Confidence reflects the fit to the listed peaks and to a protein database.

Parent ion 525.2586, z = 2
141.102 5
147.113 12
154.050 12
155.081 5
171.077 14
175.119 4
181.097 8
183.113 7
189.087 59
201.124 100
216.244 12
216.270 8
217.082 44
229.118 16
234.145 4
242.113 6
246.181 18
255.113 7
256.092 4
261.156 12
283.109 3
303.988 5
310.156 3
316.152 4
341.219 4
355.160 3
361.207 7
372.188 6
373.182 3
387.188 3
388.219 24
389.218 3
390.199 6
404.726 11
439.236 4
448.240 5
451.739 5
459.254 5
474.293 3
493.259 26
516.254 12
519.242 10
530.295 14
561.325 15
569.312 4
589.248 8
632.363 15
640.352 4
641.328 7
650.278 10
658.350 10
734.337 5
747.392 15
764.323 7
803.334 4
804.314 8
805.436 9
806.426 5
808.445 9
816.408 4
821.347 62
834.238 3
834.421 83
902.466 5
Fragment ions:
ion	m/z
y1	147.113
b2-CH4SO	181.097
y2	234.145
y4	388.219
y9++	451.739
y5	459.254
parent-CH4SO++	493.259
parent-H2O++	516.254
y6	530.295
y7-NH3	641.328
y7	658.350
y9	902.466
Best match: M[+15.9949]PFQAAPGSK (fairly high, 90%)
Modifications: oxidation on M1 | Formula: C46H72N12O14S | Calculated mass: 1048.5012 Da | Error: +1.4 ppm | Explained intensity: 16% | Backbone bonds with an ion: 7 of 9 | Protein: Methyl-CpG-binding protein 2 (MECP2, A0AAA9TXS8) | Protein positions: 280-289 | Protein's organism: Bos taurus | Stretches of unproven order: P2-F3, P7-G8
Another precursor seems to contribute: DLGNMEENK (2+, m/z 525.23): b2 229.118, y2 261.156, y3 390.199, y4 519.242, y5 650.278, y6 764.323, y7 821.347

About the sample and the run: Sample species: Bos taurus. Sample conditions: material: hypothalamic arcuate nucleus. Proteins were subjected to digestion with trypsin. Precursors were fragmented using HCD; instrument: Q Exactive HF.